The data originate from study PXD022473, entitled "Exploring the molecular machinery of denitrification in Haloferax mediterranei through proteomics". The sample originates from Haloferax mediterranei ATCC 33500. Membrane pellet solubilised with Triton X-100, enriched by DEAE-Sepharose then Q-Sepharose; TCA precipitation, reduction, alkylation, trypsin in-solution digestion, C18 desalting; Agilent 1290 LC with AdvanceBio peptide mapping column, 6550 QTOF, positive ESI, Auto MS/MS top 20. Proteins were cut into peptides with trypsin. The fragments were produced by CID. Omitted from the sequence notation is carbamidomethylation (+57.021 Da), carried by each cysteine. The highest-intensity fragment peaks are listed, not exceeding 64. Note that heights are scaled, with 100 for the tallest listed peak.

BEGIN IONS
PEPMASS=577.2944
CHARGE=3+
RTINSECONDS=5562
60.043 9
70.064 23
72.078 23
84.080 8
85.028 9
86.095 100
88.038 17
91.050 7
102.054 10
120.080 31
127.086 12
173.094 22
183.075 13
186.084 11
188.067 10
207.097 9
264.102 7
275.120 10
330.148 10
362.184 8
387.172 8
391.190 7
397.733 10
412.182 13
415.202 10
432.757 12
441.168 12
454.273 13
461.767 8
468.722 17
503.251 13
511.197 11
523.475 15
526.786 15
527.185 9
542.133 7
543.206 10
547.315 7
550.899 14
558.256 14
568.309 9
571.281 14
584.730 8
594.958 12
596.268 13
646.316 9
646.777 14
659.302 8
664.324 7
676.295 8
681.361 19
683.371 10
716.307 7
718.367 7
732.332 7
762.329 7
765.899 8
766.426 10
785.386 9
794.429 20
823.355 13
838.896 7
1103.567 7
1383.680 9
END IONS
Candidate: not identified